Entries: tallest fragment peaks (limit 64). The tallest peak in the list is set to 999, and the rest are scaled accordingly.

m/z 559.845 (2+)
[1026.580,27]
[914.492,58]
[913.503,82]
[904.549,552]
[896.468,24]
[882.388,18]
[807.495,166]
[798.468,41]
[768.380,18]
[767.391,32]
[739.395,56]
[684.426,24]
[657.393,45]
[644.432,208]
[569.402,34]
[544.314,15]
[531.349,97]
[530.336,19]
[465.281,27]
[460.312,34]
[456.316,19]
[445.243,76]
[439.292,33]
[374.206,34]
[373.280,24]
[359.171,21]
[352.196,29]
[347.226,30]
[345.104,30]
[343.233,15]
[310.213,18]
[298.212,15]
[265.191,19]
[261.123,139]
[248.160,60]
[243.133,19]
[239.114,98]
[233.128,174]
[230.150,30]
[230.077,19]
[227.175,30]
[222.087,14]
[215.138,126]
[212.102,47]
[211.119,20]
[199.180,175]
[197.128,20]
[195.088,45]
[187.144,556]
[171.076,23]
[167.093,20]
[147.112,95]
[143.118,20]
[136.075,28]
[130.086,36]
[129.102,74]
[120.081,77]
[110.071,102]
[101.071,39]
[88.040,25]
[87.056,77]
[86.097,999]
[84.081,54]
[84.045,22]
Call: TLPYIALVTK
Conf.: 0.99
Modifications: none | Elemental formula: C54H91N11O14 | Calculated monoisotopic mass: 1117.6747 Da | Intensity explained: 70% | Bond coverage: 8 of 9 | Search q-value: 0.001 | Residues the ladder does not order: T1-L2
Annotation: 86.097 = Imm-L/I | 187.144 = a2 | 904.549 = y8 | 644.432 = y6 | 233.128 = internal PY-28 | 807.495 = y7 | 261.123 = internal PY | 215.138 = b2 | 531.349 = y5 | 147.112 = y1 | 445.243 = internal PYIA | 129.102 = y1-18 | 248.160 = y2 | 84.081 = Imm-K-17 | 657.393 = internal PYIALV | 130.086 = y1-17 | 374.206 = internal LPY | 460.312 = y4 | 230.150 = y2-18 | 347.226 = y3 | 136.075 = Imm-Y | 197.128 = b2-18 | 298.212 = internal IAL

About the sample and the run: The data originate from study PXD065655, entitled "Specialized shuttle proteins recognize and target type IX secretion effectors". The sample material stems from Flavobacterium johnsoniae. Experimental condition: strain: CJ1827 (streptomycin-resistant derivative of ATCC 17061); material: cell lysate; medium: Casitone Yeast Extract (CYE); extract: anti-GFP co-immunoprecipitation after DSSO cross-linking. Protein cleavage by trypsin. Mass spectrometer: Q Exactive Plus. Note that fragments of known charge are reported as if singly charged.